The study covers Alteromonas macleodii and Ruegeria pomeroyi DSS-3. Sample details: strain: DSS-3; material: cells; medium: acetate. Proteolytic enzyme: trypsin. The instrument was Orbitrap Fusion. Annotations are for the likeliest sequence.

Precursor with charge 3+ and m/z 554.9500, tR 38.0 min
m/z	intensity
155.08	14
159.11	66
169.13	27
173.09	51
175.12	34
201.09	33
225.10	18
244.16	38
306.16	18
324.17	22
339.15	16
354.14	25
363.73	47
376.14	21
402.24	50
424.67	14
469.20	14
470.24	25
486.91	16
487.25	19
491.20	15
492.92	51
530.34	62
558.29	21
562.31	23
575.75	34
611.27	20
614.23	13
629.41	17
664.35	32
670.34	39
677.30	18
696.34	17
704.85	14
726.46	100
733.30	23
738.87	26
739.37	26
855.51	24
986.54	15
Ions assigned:
- 175.12: y1
- 402.24: y4
- 530.34: y5
- 629.41: y6
- 726.46: y7
- 363.73: y7^2
- 855.51: y8
- 986.54: y9
- 562.31: y10^2
- 670.34: y12^2
- 738.87: y13^2
- 492.92: y13^3
- 324.17: b3
- 677.30: b6
- 339.15: b6^2
- 469.20: b8^2
- 306.16: b3-H2O
- 159.11: a2
- 225.10: int(HS)
- 354.14: int(HSE)
- 491.20: int(HSEH)
- 739.37: y13^2 isotope
Best hit: SVHSEHMEPVKGGIR (99%)
Mods: none
Formula: C70H115N23O22S
Error: -1.6 ppm
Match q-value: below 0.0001
Species: Ruegeria pomeroyi
Neutral mass: 1661.828 Da